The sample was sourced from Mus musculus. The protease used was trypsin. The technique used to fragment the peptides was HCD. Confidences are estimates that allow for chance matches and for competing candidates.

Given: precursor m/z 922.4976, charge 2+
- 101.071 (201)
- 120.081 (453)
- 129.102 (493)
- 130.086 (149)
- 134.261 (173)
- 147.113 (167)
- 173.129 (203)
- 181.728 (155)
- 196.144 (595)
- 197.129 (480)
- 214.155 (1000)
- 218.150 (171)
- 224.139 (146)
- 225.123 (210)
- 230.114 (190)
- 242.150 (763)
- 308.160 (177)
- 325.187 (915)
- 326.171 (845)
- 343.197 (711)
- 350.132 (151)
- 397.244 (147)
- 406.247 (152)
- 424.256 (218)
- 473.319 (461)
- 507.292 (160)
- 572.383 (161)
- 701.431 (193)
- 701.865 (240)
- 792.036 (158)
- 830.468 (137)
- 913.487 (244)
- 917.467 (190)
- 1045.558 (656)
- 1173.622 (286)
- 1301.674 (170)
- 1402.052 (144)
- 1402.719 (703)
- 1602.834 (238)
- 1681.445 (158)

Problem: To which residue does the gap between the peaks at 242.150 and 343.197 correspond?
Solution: The gap comes to 101.047. The residue that fits is threonine (T), residue mass 101.048.

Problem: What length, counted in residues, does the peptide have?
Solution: Number of residues: 16.

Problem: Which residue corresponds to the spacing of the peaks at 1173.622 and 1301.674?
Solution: The gap amounts to 128.052; the matching residue is glutamine (Q) at residue mass 128.059.

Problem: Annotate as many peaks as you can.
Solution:
147.113: y1 +K
473.319: y4 +ARV
572.383: y5 +V
701.431: y6 +E
830.468: y7 +E
1045.558: y9 +SQ
1173.622: y10 +Q
1301.674: y11 +Q
1402.719: y12 +T
701.865: y12 2+
1602.834: y14 +TV
242.150: b2 +QL
343.197: b3 +T
129.102: y1-H2O
130.086: y1-NH3
224.139: b2-H2O
225.123: b2-NH3
325.187: b3-H2O
326.171: b3-NH3
424.256: b4-H2O
101.071: a1
214.155: a2
913.487: precursor-H2O 2+
230.114: internal TQ

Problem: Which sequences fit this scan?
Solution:
1) QLTVTQQSQEEVARVK [99%]